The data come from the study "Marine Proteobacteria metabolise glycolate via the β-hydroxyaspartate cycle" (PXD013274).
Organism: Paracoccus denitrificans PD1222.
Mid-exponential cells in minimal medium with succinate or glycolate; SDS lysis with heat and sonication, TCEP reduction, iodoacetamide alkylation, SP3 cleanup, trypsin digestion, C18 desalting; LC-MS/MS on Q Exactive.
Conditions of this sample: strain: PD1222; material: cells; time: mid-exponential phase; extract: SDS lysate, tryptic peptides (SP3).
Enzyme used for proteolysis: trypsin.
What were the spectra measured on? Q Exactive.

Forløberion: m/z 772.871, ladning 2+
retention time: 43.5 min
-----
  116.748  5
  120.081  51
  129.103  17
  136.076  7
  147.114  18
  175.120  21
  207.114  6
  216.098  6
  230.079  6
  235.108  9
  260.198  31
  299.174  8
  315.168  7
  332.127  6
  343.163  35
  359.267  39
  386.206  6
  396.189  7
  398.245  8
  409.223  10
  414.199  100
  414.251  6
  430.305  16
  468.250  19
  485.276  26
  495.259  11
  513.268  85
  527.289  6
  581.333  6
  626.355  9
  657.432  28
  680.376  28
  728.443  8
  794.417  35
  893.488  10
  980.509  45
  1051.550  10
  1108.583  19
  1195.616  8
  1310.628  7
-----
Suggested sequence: FSDSGASVNGTIAYR 99%
Modifications: none
Formula: C66H101N19O24
Calculated monoisotopic mass: 1543.7267 Da
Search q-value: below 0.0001
Protein's organism: Paracoccus denitrificans
Order not shown by the fragments: F1-S2, G10-I12, A13-Y14
Annotated peaks:
120.081	imm(F)
136.076	imm(Y)
175.120	y1
207.114	a2
216.098	int(SGA)
235.108	b2
315.168	int(GASV)
332.127	b3-H2O
386.206	int(NGTI)
409.223	y3
680.376	y6
794.417	y7
893.488	y8
980.509	y9
1051.550	y10
1108.583	y11
1195.616	y12
1310.628	y13